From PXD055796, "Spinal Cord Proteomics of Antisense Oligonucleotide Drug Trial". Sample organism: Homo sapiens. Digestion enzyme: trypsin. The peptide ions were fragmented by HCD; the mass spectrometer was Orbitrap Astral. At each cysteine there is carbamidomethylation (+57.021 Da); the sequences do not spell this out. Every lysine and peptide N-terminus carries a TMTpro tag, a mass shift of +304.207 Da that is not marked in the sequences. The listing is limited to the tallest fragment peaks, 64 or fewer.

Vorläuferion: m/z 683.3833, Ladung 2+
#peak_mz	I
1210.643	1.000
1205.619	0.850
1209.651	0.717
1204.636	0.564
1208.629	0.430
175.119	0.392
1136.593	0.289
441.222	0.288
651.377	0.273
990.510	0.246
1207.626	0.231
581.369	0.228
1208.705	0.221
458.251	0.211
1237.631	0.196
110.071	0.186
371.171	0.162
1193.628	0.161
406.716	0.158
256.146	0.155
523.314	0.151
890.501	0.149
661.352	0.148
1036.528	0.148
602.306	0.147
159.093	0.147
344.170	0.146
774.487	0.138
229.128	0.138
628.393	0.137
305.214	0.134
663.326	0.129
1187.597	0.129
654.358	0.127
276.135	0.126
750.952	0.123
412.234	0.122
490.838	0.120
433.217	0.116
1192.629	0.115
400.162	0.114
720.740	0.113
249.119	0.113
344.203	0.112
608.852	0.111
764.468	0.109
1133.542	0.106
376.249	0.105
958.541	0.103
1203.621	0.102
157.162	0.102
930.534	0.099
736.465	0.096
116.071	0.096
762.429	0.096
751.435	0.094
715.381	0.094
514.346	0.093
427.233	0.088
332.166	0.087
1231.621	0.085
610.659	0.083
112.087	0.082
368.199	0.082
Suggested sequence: AFQLGSPWR
Probability: 0.50
Also possible: AFQIGSPWR [0.50]
The I/L forms fit the peaks equally well.
Precursor neutral mass: 1364.752 Da
Peaks accounted for for the first candidate: imm R-NH3 at 112.087 | imm W at 159.093 | y1 at 175.119 | whole tag at 305.214 | y2-NH3 at 344.170 | internal-SPW at 371.171 | b1 at 376.249 | y3-NH3 at 441.222 | y3 at 458.251 | b2 at 523.314 | y5 at 602.306 | b3 at 651.377 | y6 at 715.381 | a4 at 736.465 | b4 at 764.468 | b6-H2O at 890.501 | y8 at 990.510